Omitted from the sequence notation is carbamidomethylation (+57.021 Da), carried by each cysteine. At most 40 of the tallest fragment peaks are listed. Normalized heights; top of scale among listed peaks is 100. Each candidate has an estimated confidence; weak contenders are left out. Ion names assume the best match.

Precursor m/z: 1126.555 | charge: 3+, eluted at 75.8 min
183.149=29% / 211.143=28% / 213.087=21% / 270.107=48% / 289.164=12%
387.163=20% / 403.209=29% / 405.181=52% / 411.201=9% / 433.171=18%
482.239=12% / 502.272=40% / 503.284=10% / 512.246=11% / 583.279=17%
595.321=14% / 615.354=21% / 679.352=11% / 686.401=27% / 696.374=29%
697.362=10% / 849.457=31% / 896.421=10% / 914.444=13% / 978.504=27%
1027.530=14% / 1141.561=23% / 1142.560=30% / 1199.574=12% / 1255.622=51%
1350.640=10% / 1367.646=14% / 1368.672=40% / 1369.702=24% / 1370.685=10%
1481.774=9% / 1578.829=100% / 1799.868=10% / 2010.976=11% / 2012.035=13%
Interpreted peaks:
mz,ion
1578.83,y13+
1255.62,y10+
270.11,int(DGP)
1368.67,y11+
502.27,y4+
849.46,y7+
1142.56,b11+
183.15,int(PI-CO)
403.21,y3+
696.37,b7+
211.14,int(PI)
978.50,y8+
686.40,y6+
1141.56,y9+
213.09,int(PD)
615.35,y5+
433.17,int(PDGY)
583.28,b6+
1367.65,b14+
1027.53,b10+
595.32,int(PANQAI)
914.44,b9+
1199.57,b12+
289.16,y2+
482.24,int(PANQA)
679.35,b7-NH3+
512.25,b5+
2010.98,y17+
896.42,b9-H2O+
1350.64,b14-NH3+
411.20,int(PANQ)
1481.77,y12+
Rank 1: TPANQAISMIDGPAPDGYPIINYEYAIVNNR
Confidence: firm
Modifications: none
Formula: C150H229N39O48S
Intensity explained: 84%
Source protein: Phosphate-binding protein PstS 1 (pstS1, P9WGU1)
Taxon: Mycobacterium tuberculosis
Order not fixed by the main ion series: T1-Q5, S8-M9, P13-A14, P15-Y18, N30-R31

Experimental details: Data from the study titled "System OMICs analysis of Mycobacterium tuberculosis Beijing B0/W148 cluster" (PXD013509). The sample under study is from Mycobacterium tuberculosis. The sample: material: cells; medium: Middlebrook 7H9 with OADC; extract: whole-cell lysate, in-gel trypsin digest. The enzyme used for digestion was trypsin. MS used: Q Exactive.